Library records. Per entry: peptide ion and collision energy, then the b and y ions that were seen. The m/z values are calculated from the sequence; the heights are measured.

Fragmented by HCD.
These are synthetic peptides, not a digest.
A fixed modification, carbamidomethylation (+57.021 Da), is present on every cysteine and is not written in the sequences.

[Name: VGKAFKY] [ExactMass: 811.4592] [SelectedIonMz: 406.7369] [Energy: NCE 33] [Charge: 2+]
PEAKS
picco 157.097: 3051 b_2
picco 182.081: 9999 y_1
picco 285.192: 1186 b_3
picco 310.176: 7289 y_2
picco 328.692: 1356 y_5++
picco 356.229: 3899 b_4
picco 357.203: 4238 y_6++
picco 457.245: 3388 y_3
picco 503.298: 2541 b_5
picco 528.282: 4575 y_4
picco 631.393: 847 b_6
picco 656.377: 1186 y_5
picco 713.398: 7963 y_6

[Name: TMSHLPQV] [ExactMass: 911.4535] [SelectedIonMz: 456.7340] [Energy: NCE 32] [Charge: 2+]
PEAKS
picco 118.086: 3100 y_1
picco 233.095: 800 b_2
picco 246.145: 1200 y_2
picco 334.165: 300 b_6++
picco 343.198: 4199 y_3
picco 398.195: 500 b_7++
picco 456.282: 9999 y_4
picco 457.186: 3501 b_4
picco 570.270: 6699 b_5
picco 667.323: 1100 b_6
picco 680.373: 700 y_6
picco 795.382: 1100 b_7

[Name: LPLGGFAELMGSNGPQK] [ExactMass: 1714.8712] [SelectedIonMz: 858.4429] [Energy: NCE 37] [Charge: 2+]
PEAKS
picco 147.113: 2800 y_1
picco 211.144: 9999 b_2
picco 372.224: 3701 y_3
picco 381.250: 1100 b_4
picco 429.246: 5297 y_4
picco 543.289: 4199 y_5
picco 630.321: 2500 y_6
picco 687.342: 7499 y_7
picco 785.419: 1200 b_8
picco 818.383: 4899 y_8
picco 931.467: 3601 y_9
picco 1060.509: 4499 y_10
picco 1131.546: 5000 y_11
picco 1335.636: 1000 y_13
picco 1392.658: 4799 y_14
picco 1505.742: 1300 y_15

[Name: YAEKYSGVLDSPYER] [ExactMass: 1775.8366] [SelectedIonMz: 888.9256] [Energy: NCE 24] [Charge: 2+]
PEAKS
picco 175.119: 1300 y_1
picco 235.108: 2400 b_2
picco 304.162: 500 y_2
picco 364.150: 2800 b_3
picco 492.245: 2400 b_4
picco 564.278: 1700 y_4
picco 651.310: 7997 y_5
picco 655.309: 3999 b_5
picco 707.354: 5000 y_12++
picco 742.341: 2099 b_6
picco 766.337: 2800 y_6
picco 771.875: 3899 y_13++
picco 799.362: 800 b_7
picco 807.394: 1400 y_14++
picco 879.421: 9999 y_7
picco 898.430: 1800 b_8
picco 978.489: 1300 y_8
picco 1011.515: 1400 b_9
picco 1035.510: 4199 y_9
picco 1122.543: 8998 y_10
picco 1126.542: 4399 b_10
picco 1213.573: 800 b_11
picco 1285.606: 8700 y_11
picco 1413.701: 700 y_12

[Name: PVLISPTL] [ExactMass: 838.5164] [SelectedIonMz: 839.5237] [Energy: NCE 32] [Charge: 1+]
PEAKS
picco 197.128: 5297 b_2
picco 233.150: 800 y_2
picco 310.213: 9999 b_3
picco 330.202: 3798 y_3
picco 417.234: 2700 y_4
picco 423.297: 1999 b_4
picco 510.329: 2900 b_5
picco 530.318: 200 y_5
picco 607.381: 300 b_6
picco 643.403: 100 y_6
picco 708.429: 200 b_7

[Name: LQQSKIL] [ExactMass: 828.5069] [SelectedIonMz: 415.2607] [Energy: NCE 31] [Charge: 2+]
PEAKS
picco 132.102: 5800 y_1
picco 242.150: 9999 b_2
picco 245.186: 2500 y_2
picco 293.171: 600 b_5++
picco 349.713: 5898 b_6++
picco 358.719: 700 y_6++
picco 370.208: 1999 b_3
picco 373.281: 3798 y_3
picco 460.313: 4099 y_4
picco 585.336: 2400 b_5
picco 588.372: 4699 y_5
picco 698.420: 3798 b_6
picco 716.430: 1600 y_6

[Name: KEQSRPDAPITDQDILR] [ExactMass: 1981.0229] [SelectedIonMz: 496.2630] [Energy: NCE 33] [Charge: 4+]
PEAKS
picco 175.119: 2199 y_1
picco 258.145: 200 b_2
picco 288.203: 2600 y_2
picco 322.690: 100 y_5++
picco 401.287: 3300 y_3
picco 421.212: 2700 b_7++
picco 456.730: 9999 b_8++
picco 505.257: 5097 b_9++
picco 516.314: 5297 y_4
picco 561.799: 3701 b_10++
picco 603.311: 1200 b_16+++
picco 612.323: 900 b_11++
picco 629.337: 400 b_5
picco 644.373: 2700 y_5
picco 669.836: 1200 b_12++
picco 759.400: 1800 y_6
picco 791.379: 300 b_14++
picco 841.416: 600 b_7
picco 860.447: 900 y_7
picco 912.453: 1000 b_8
picco 1122.590: 200 b_10